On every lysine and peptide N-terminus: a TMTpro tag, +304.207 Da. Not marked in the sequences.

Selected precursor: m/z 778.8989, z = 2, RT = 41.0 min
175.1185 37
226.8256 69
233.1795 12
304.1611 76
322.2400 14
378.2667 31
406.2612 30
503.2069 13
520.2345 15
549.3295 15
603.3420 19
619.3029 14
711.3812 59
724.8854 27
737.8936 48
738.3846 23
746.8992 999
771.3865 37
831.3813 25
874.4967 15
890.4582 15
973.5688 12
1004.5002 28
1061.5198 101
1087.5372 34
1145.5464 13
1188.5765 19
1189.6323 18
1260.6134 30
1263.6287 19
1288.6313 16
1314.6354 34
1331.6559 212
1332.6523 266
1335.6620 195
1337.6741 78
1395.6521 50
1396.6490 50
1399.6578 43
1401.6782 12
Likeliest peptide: TM(ox)NLGTVSEER (0.90)
Error: -0.3 ppm; Explained intensity: 48%; Backbone bonds with an ion: 7 of 10; Neutral mass: 1555.783 Da; Order taken from the database: L4-T6, S8-E9
What each peak is:
m/z 175.1185: y1
m/z 304.1611: y2
m/z 378.2667: a1
m/z 406.2612: b1
m/z 503.2069: y4-NH3
m/z 520.2345: y4
m/z 603.3420: b3-CH4SO
m/z 619.3029: y5
m/z 746.8992: precursor-CH4SO^2
m/z 874.4967: b6-CH4SO
m/z 890.4582: y8
m/z 1004.5002: y9
m/z 1087.5372: y10-CH4SO
m/z 1189.6323: b9-CH4SO

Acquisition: Proteolysis: trypsin. Instrument | Orbitrap Fusion Lumos.